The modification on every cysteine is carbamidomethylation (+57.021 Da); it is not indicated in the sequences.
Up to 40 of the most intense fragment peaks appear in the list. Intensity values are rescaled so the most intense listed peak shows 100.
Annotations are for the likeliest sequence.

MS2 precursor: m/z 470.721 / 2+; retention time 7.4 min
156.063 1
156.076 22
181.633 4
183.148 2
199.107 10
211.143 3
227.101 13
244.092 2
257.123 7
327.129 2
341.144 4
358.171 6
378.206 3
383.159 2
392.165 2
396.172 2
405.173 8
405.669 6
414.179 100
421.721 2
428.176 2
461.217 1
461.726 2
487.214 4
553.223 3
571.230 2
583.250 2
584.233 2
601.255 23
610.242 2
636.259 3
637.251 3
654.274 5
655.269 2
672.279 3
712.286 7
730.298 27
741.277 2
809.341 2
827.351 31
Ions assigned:
ion	m/z
y1 +H	156.076
y2 +T	257.123
y3 +T	358.171
y4 +E	487.214
y5 +N	601.255
y6 +E	730.298
y7 +P	827.351
y7++	414.179
b2 +IP	211.143
y5-H2O	583.250
y5-NH3	584.233
y6-H2O	712.286
y7-H2O	809.341
y7-H2O++	405.173
y7-NH3++	405.669
a2	183.148
internal PE-CO	199.107
internal PE	227.101
internal EN	244.092
internal PEN	341.144
internal PENET	571.230
internal PENETT	672.279
Proposed peptide: IPENETTH (very high)
Molecular formula: C39H61N11O16; Protein match: ISWI chromatin-remodeling complex ATPase ISW1 (ISW1, P38144); Order not shown by the fragments: none

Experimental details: Organism(s): Saccharomyces cerevisiae. The study asks which proteins, especially retromer cargoes, accumulate in the vacuole when the retromer subunit Vps35 is missing. Vacuoles were isolated from wild-type and vps35 deletion budding yeast grown to stationary phase and compared by label-free proteomics. Experimental condition: strain: BY4741; material: isolated vacuoles; genotype: vps35 deletion; time: stationary phase. Digested with trypsin. Fragment spectra were generated by HCD and measured on Orbitrap Eclipse.